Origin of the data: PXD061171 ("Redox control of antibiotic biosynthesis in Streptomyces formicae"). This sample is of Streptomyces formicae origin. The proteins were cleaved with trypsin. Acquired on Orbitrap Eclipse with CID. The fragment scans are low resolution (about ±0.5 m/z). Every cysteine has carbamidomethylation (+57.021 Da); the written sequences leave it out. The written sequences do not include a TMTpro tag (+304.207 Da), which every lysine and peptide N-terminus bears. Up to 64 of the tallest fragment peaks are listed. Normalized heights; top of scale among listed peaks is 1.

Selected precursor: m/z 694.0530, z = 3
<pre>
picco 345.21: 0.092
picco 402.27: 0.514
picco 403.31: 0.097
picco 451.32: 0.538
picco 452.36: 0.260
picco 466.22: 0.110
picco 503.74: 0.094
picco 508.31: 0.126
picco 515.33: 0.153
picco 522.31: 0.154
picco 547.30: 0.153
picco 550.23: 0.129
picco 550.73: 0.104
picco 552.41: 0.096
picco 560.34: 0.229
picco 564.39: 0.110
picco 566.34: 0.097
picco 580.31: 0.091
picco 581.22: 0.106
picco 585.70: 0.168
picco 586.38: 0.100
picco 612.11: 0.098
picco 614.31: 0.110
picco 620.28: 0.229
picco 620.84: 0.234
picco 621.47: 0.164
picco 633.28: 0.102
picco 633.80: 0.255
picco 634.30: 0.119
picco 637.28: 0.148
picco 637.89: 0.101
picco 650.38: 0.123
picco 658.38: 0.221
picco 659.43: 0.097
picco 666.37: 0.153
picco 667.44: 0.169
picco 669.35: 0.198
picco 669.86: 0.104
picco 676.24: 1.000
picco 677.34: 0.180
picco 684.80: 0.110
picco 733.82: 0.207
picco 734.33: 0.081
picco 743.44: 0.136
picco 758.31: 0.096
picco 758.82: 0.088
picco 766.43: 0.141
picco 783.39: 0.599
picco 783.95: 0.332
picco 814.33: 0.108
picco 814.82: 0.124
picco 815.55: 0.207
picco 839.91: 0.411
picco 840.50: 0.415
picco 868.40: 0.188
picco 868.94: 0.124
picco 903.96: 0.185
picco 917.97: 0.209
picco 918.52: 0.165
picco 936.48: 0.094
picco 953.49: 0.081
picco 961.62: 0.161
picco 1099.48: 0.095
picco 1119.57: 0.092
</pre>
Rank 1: EEILCGLFAEVLGVAR
Confidence: 0.99
Molecular formula: C87[13C]7H155N21[15N]2O27S
Precursor error: +0.6 ppm
Intensity explained: 43%
Bonds covered: 11 of 15
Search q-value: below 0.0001
Measured neutral mass: 2079.137 Da
Interpreted peaks: y3 +VAR 345.21; y4 +G 402.27; y5 +L 515.33; y6 +V 614.31; y7 +E 743.44; y9 +FA 961.62; y11++ +GL 566.34; b3 +EEI 676.24; b7 1119.57; b8++ +F 633.80; b9++ +A 669.35; b10++ +E 733.82; b11++ +V 783.39; b12++ +L 839.91; b13++ +G 868.40; b14++ +V 917.97; b15++ +A 953.49; b3-H2O 658.38; y4 13C 403.31; b3-H2O 13C 659.43; b3 13C 677.34